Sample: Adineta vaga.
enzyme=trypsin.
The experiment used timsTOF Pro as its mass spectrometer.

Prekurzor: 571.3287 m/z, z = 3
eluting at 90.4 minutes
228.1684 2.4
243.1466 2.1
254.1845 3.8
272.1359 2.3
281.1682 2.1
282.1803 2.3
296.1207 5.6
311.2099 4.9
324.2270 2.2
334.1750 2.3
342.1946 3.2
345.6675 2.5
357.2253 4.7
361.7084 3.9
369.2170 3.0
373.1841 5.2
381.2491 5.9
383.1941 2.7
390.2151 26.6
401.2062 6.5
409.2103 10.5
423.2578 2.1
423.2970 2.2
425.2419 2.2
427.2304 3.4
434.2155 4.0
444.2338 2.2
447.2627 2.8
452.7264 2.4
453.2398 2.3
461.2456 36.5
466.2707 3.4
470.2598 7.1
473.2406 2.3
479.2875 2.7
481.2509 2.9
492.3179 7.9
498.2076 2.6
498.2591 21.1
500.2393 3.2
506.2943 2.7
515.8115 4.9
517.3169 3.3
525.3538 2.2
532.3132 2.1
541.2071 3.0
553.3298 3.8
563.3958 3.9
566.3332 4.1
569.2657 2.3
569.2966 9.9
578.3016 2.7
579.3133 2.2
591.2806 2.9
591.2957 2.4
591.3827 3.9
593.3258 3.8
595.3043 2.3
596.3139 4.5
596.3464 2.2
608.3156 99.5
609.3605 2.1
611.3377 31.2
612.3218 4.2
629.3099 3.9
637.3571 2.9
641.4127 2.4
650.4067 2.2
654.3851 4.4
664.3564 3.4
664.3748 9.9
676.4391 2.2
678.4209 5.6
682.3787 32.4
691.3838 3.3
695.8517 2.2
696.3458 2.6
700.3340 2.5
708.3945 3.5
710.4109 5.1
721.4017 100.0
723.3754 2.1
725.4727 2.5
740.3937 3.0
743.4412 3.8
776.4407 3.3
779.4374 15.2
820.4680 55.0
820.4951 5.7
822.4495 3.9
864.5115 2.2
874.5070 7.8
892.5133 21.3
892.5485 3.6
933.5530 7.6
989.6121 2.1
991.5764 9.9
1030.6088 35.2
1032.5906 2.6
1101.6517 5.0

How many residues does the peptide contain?
The peptide has 16 residues.

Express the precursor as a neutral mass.
The value is 1710.964 Da, the product of (m/z − 1.00728) and 3.

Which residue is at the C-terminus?
Arginine [R].

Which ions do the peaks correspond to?
y3 +TNR	390.22
y4 +A	461.25
y5 +F	608.32
y6 +I	721.40
y7 +V	820.47
y8 +I	933.55
y9 +P	1030.61
y9^2	515.81
y10 +A	1101.65
b4	401.21
b5 +P	498.26
b6 +L	611.34
b7 +A	682.38
b8 +P	779.44
b9 +I	892.51
b10 +V	991.58
y2-NH3	272.14
y3-NH3	373.18
y5-NH3	591.30
y13-NH3^2	691.38
b4-H2O	383.19
b6-H2O	593.33
b7-H2O	664.37
b9-H2O	874.51
a5	470.26
a7	654.39
int. PLA	282.18
int. SPLA	369.22
int. APIV	381.25
int. PIVI	423.30
int. PLAPI	492.32

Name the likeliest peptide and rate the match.
ALESPLAPIVIFATNR
Certainty: near certain
Other possibilities: none found